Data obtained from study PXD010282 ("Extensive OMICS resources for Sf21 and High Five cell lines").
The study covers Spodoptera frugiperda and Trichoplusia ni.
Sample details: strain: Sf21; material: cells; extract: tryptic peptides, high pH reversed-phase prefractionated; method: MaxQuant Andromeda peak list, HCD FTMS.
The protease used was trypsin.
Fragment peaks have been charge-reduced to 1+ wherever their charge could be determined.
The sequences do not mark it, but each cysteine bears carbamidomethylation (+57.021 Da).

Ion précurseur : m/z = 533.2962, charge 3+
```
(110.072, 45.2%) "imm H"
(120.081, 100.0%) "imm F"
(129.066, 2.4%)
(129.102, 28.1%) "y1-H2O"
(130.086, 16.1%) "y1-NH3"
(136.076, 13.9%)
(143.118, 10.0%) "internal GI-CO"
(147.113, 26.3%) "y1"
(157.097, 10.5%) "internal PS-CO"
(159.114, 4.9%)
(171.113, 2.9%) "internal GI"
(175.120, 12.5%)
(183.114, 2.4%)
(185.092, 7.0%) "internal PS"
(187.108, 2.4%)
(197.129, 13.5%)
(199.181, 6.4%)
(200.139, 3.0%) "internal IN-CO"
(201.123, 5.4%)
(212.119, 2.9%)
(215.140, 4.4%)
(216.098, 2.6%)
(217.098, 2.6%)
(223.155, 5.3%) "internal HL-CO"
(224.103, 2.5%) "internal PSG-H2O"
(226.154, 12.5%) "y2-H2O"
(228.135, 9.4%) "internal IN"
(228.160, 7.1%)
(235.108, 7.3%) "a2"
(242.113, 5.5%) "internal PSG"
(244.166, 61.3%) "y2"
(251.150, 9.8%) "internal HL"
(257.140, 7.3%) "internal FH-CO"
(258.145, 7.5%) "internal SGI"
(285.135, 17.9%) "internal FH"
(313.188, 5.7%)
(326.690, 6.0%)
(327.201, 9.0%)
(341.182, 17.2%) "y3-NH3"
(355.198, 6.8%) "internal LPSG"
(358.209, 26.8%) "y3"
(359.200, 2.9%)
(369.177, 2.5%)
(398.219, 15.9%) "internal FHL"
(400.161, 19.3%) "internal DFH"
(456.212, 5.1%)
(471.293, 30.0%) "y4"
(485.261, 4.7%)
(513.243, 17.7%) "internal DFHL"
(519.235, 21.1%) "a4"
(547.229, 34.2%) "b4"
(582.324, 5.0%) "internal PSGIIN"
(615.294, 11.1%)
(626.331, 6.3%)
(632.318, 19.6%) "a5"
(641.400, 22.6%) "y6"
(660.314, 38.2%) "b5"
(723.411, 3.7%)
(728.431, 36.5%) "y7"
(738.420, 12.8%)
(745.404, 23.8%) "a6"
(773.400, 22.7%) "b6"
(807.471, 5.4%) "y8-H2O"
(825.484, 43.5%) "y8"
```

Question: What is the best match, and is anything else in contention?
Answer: FDFHLLPSGIINPK
P(correct): 0.98
Other contenders: none

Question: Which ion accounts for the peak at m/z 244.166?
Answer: The ion y2 gives the peak at m/z 244.166; it corresponds to the last 2 residues (PK), charge 1+.

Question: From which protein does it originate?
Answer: Adenylosuccinate synthetase (LOC118275336, A0A2H1W6Y8, Spodoptera frugiperda), residues 82 to 95.